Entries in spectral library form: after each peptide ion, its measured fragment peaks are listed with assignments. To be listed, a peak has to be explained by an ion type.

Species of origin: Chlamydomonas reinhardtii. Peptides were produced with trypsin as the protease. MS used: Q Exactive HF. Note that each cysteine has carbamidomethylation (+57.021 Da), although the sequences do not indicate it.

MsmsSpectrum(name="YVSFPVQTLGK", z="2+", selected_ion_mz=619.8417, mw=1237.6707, data=[(101.0712, 2, "Imm-Q"), (120.0811, 4, "Imm-F"), (129.1023, 6, "y1-18"), (136.0757, 34, "Imm-Y"), (147.1128, 3, "y1"), (204.1342, 3, "y2"), (235.1439, 50, "a2"), (263.1382, 17, "b2"), (317.2186, 4, "y3"), (332.1597, 9, "b3-18"), (350.1703, 8, "b3"), (418.2649, 12, "y4"), (546.3270, 10, "y5"), (742.4468, 14, "y7"), (976.5458, 100, "y9")])
Estimated confidence: 0.99

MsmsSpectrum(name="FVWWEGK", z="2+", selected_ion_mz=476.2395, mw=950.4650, data=[(120.0808, 73, "Imm-F"), (147.1123, 14, "y1"), (159.0908, 23, "Imm-W"), (204.1339, 18, "y2"), (219.1489, 68, "a2"), (286.1544, 12, "int(VW)"), (315.1651, 30, "y3-18"), (333.1759, 29, "y3"), (519.2549, 86, "y4"), (705.3353, 100, "y5")])
Estimated confidence: 0.99

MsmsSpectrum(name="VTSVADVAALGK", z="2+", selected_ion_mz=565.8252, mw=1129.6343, data=[(129.1024, 18, "y1-18"), (130.0862, 5, "y1-17"), (147.1128, 11, "y1"), (173.1285, 65, "a2"), (183.1132, 9, "b2-18"), (201.1232, 32, "b2"), (204.1340, 6, "y2"), (242.1487, 6, "int(VAA)"), (270.1443, 20, "b3-18"), (317.2190, 10, "y3"), (357.1742, 14, "int(ADVA)"), (388.2550, 14, "y4"), (459.2910, 12, "y5"), (673.3824, 29, "y7"), (744.4219, 100, "y8"), (930.5186, 95, "y10")])
Estimated confidence: 0.99

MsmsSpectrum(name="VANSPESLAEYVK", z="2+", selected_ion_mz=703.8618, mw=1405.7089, data=[(102.0554, 1, "Imm-E"), (129.1022, 5, "y1-18"), (130.0865, 2, "y1-17"), (136.0757, 4, "Imm-Y"), (143.1176, 4, "a2"), (147.1125, 5, "y1"), (171.1124, 7, "b2"), (246.1804, 4, "y2"), (314.1319, 4, "int(SPE)"), (609.3231, 27, "y5"), (809.4376, 44, "y7"), (981.4550, 30, "b10-17"), (1035.5320, 100, "y9"), (1122.5597, 47, "y10")])
Estimated confidence: 0.99